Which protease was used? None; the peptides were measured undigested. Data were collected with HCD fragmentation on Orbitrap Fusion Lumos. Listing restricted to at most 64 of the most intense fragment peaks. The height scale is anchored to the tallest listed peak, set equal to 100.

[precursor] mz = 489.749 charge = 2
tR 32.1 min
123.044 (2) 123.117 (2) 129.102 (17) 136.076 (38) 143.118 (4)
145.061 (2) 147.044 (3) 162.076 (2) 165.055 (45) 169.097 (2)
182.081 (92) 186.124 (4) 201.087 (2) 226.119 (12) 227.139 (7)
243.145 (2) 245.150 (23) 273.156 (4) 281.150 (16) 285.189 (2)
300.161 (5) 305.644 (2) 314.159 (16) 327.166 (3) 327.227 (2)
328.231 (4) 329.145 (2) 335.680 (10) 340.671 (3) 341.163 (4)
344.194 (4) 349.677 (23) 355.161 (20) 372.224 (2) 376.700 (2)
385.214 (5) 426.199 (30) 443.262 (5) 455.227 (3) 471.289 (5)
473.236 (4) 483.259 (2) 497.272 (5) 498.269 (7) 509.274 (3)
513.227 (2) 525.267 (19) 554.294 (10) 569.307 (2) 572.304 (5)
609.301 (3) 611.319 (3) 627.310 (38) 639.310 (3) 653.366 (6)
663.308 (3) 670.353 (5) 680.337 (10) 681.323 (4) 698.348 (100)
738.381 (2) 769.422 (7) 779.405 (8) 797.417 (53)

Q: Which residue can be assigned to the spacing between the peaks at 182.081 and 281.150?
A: The gap equals 99.069 and corresponds to valine (V), which has a residue mass of 99.068.

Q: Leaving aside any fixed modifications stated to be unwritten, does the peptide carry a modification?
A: No, there is none to report.

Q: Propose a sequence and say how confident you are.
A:
- SGKPQEAVY (99%)

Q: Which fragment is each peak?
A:
182.081: y1+
281.150: y2+
145.061: b2+
273.156: b3+
498.269: b5+
627.310: b6+
314.159: b6++
698.348: b7+
349.677: b7++
797.417: b8+
609.301: b6-H2O+
305.644: b6-NH3++
680.337: b7-H2O+
681.323: b7-NH3+
340.671: b7-H2O++
341.163: b7-NH3++
779.405: b8-H2O+
670.353: a7+
769.422: a8+
186.124: internal-GK
201.087: internal-EA
226.119: internal-PQ
329.145: internal-QEA
355.161: internal-PQE
426.199: internal-PQEA
483.259: internal-KPQE
525.267: internal-PQEAV
136.076: immonium Y

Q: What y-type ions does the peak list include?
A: y1 and y2.

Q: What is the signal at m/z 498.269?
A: m/z 498.269 is assigned as b5+, that is, the first 5 residues (SGKPQ), charge 1+.

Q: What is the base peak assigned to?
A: The ion observed at m/z 698.348 is b7+. It represents the first 7 residues (SGKPQEA), charge 1+.